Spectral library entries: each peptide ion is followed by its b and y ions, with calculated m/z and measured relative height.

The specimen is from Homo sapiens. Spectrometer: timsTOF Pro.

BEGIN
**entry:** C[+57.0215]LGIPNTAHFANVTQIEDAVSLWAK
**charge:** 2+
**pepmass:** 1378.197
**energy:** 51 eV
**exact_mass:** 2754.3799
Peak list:
#1 331.14 0.413 = b3+
#2 404.23 1.000 = y3+
#3 444.23 0.905 = b4+
#4 517.31 0.524 = y4+
#5 604.35 0.556 = y5+
#6 827.41 0.651 = b8+
#7 1111.54 0.984 = b10+
#8 1131.60 0.397 = y10+
END

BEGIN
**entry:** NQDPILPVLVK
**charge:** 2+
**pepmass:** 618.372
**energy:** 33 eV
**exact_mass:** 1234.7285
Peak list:
#1 243.11 0.316 = b2+
#2 246.18 0.275 = y2+
#3 358.14 0.239 = b3+
#4 359.27 0.339 = y3+
#5 455.19 0.174 = b4+
#6 458.33 0.128 = y4+
#7 555.39 1.000 = y5+
#8 568.27 0.193 = b5+
#9 668.47 0.252 = y6+
#10 681.36 0.101 = b6+
#11 781.55 0.514 = y7+
#12 877.48 0.161 = b8+
#13 878.61 0.573 = y8+
#14 990.56 0.298 = b9+
#15 993.63 0.321 = y9+
END

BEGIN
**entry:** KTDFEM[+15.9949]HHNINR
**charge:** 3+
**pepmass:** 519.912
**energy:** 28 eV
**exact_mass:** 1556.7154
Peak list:
#1 289.16 0.450 = y2+
#2 327.18 0.300 = y5++
#3 395.71 0.658 = y6++
#4 402.25 0.408 = y3+
#5 469.22 0.658 = y7++
#6 516.29 0.308 = y4+
#7 607.28 0.617 = y9++
#8 653.35 1.000 = y5+
#9 692.31 0.375 = b11++
#10 715.32 0.767 = y11++
#11 790.41 0.100 = y6+
END

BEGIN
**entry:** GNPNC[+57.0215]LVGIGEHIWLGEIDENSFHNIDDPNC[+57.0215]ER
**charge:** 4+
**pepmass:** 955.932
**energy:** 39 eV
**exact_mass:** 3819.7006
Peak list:
#1 338.15 0.337 = y5++
#2 383.17 0.872 = b4+
#3 543.20 0.488 = b5+
#4 656.28 0.279 = b6+
#5 675.29 0.802 = y5+
#6 752.32 0.768 = y12++
#7 755.35 0.674 = b7+
#8 790.31 1.000 = y6+
#9 905.34 0.291 = y7+
#10 925.46 0.140 = b9+
#11 980.49 0.384 = b18++
#12 987.92 0.488 = y16++
#13 1018.43 0.558 = y8+
#14 1080.95 0.732 = y18++
#15 1132.47 0.465 = y9+
#16 1137.49 0.628 = y19++
#17 1230.53 0.570 = y20++
#18 1416.60 0.116 = y11+
END

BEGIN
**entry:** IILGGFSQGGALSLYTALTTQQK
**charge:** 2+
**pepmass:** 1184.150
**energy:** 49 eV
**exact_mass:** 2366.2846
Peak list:
#1 227.18 0.699 = b2+
#2 275.17 0.250 = y2+
#3 340.26 0.500 = b3+
#4 397.28 0.301 = b4+
#5 403.23 0.173 = y3+
#6 454.30 0.186 = b5+
#7 504.28 0.936 = y4+
#8 601.37 0.327 = b6+
#9 605.33 1.000 = y5+
#10 688.40 0.583 = b7+
#11 718.41 0.423 = y6+
#12 789.45 0.577 = y7+
#13 816.46 0.692 = b8+
#14 873.48 0.276 = b9+
#15 890.49 0.468 = y8+
#16 930.50 0.154 = b10+
#17 1001.54 0.231 = b11+
#18 1053.56 0.436 = y9+
#19 1114.63 0.295 = b12+
#20 1253.67 0.167 = y11+
#21 1366.76 0.301 = y12+
#22 1477.80 0.077 = b15+
END

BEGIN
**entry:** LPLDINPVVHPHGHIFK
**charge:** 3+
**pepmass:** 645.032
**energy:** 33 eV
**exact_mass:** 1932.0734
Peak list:
#1 294.18 0.246 = y2+
#2 369.71 0.521 = y6++
#3 407.27 0.504 = y3+
#4 418.23 0.217 = y7++
#5 439.26 0.463 = b4+
#6 486.76 0.238 = y8++
#7 544.32 0.201 = y4+
#8 552.34 0.172 = b5+
#9 601.35 0.250 = y5+
#10 634.36 0.594 = y11++
#11 666.38 0.107 = b6+
#12 691.38 0.266 = y12++
#13 738.40 0.107 = y6+
#14 747.92 0.299 = y13++
#15 763.91 0.279 = b14++
#16 805.43 1.000 = y14++
#17 820.46 0.234 = b15++
#18 835.46 0.479 = y7+
#19 861.98 0.291 = y15++
#20 862.50 0.197 = b8+
#21 910.50 0.193 = y16++
#22 961.57 0.209 = b9+
#23 972.52 0.107 = y8+
#24 1071.58 0.049 = y9+
#25 1170.65 0.041 = y10+
#26 1267.71 0.041 = y11+
END